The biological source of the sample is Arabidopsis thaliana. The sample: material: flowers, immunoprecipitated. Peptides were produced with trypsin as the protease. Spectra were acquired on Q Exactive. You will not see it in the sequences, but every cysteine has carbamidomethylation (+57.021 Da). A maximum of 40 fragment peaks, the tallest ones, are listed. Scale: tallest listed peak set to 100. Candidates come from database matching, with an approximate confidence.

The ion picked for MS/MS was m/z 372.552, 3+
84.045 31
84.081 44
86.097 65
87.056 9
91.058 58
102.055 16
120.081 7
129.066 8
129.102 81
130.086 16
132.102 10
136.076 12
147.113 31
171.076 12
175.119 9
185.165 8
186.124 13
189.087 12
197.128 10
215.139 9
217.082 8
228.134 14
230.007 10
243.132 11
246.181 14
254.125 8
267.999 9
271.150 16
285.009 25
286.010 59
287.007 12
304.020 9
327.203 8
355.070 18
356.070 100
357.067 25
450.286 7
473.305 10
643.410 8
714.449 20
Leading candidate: TDGKAAVNLVK
Est. probability: 0.99
Alternative assignments: none found
Mods: none; Chemical formula: C48H86N14O16; Share of listed intensity explained: 39%; Bond coverage: 6 of 10; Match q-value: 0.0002; Precursor neutral mass: 1114.634 Da; Order not shown by the fragments: T1-D2, G3-K4, A6-V7, N8-L9
Interpreted peaks: 129.102 is y1-H2O | 86.097 is imm(L/I) | 84.081 is imm(K-NH3) | 147.113 is y1 | 714.449 is y7 | 130.086 is y1-NH3 | 246.181 is y2 | 189.087 is a2 | 473.305 is y4 | 87.056 is imm(N) | 327.203 is int VNL | 217.082 is b2 | 643.410 is y6 | 450.286 is y9^2+